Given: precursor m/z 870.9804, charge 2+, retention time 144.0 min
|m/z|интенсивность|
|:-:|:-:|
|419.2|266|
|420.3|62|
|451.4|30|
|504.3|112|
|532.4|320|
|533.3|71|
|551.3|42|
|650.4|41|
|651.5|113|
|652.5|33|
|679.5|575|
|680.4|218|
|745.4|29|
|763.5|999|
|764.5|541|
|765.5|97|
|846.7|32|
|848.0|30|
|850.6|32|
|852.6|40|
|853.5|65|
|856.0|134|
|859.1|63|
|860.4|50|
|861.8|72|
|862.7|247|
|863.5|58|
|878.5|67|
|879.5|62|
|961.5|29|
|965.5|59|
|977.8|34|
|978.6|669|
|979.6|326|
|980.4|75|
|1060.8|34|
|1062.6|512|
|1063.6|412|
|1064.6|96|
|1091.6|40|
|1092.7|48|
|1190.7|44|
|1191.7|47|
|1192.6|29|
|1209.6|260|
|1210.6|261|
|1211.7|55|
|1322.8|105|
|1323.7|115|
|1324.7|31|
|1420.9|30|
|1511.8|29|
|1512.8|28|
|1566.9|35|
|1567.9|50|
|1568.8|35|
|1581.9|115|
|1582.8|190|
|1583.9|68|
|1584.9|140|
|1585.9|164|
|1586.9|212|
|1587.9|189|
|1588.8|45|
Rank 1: (tmtpro)-NIFPSN(deam)LVSAAFR
Estimated confidence: very strong, 99%
Molecular formula: C74[13C]7H126N18[15N]2O22
Monoisotopic mass: 1739.9531 Da
From protein: Neutral amino acid transporter B(0) (SLC1A5, Q15758)
Residues: 190-202
Taxon: Homo sapiens
Neutral mass: 1739.946 Da
Residues whose order the peaks leave open: S9-F12
Assignments:
419.2: b1
420.3: b1 M+1
504.3: a2
532.4: b2
551.3: y5
650.4: y6
651.5: a3
679.5: b3
680.4: b3 M+1
745.4: y7-H2O
763.5: y7
764.5: y7 M+1
863.5: b5
878.5: y8
961.5: b6-NH3
965.5: y9
978.6: b6
979.6: b6 M+1
1062.6: y10
1063.6: y10 M+1
1091.6: b7
1190.7: b8
1191.7: y11-H2O
1209.6: y11
1322.8: y12
1566.9: b12

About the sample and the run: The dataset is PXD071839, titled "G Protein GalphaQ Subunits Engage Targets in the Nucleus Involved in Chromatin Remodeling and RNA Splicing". Biological source: Homo sapiens. Sample conditions: strain: HEK293A; material: cells; extract: streptavidin pulldown of biotinylated proteins; multiplexed conditions: Galphaq(Q209L)-TurboID, Galphaq(wild type)-TurboID, TurboID-CaaX control. Digestion was done with trypsin. How were the spectra acquired? On Orbitrap Fusion, using CID. Fragment m/z values are accurate only to about 0.5.